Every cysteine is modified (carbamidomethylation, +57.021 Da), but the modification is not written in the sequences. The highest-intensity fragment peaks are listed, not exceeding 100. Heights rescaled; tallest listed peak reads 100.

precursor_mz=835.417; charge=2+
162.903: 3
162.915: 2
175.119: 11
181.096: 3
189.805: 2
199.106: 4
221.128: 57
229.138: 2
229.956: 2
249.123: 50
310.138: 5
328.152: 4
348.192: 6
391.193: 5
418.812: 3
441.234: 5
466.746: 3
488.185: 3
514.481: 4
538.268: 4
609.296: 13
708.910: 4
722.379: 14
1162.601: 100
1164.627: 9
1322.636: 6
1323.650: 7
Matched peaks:
175.119 y1 +R
391.193 y3 +SE
538.268 y4 +F
609.296 y5 +A
722.379 y6 +I
1162.601 y10
1322.636 y11 +C
249.123 b2 +TF
348.192 b3 +V
221.128 a2
181.096 int. PT-H2O
199.106 int. PT
310.138 int. PTE-H2O
328.152 int. PTE
441.234 int. PTEI
1323.650 y11 isotope
Likeliest peptide: TFVCPTEIIAFSER (0.99)
Modified residues: only the fixed ones | Theoretical neutral mass: 1668.8181 Da | Matched intensity: 89% | Neutral mass: 1668.819 Da | Peptide ends: one end was not made by the enzyme

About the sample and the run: Tissue lysis, acetone precipitation, reduction and alkylation, trypsin digestion, ZipTip C18 cleanup; nano-LC on a 50 cm PepMap C18 column with a Q Exactive, data-dependent top-10 HCD, label-free quantification. Sample conditions: organism: Carassius carassius. The digesting enzyme was trypsin. Instrument of acquisition: Q Exactive.